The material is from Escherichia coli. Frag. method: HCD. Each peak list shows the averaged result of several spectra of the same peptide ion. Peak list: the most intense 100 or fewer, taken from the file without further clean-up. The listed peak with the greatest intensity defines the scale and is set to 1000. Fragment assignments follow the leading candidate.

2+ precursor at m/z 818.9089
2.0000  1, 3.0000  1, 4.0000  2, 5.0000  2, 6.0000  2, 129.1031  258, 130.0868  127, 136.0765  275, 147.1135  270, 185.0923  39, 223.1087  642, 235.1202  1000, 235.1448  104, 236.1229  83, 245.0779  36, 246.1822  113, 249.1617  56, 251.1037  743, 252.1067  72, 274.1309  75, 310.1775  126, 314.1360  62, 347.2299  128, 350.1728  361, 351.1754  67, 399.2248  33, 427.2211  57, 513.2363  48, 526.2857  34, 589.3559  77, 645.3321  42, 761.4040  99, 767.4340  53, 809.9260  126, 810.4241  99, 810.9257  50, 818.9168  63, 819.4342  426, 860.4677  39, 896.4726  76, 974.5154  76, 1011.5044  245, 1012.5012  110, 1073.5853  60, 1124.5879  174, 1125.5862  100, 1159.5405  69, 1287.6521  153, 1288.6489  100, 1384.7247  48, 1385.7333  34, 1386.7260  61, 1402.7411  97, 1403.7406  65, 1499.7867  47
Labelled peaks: {"251.1037": "b2", "223.1087": "a2", "350.1728": "b3", "136.0765": "immonium Y", "147.1135": "y1", "129.1031": "y1-H2O", "1011.5044": "y8", "1124.5879": "y9", "1287.6521": "y10", "130.0868": "y1-NH3", "310.1775": "y2", "1012.5012": "y8 M+1", "1125.5862": "y9 M+1", "1288.6489": "y10 M+1", "896.4726": "y7", "252.1067": "b2 M+1", "351.1754": "b3 M+1", "818.9168": "parent²⁺", "1386.7260": "y11", "767.4340": "y6", "513.2363": "b4", "245.0779": "int. DE"}
Hits:
1. SYVYLDESKEIYK | near certain
Modifications: none | Elemental formula: C76H113N15O25 | Bonds covered: 8 of 12 | Taxon: Escherichia coli | Residues whose order the peaks leave open: S1-Y2, S8-I11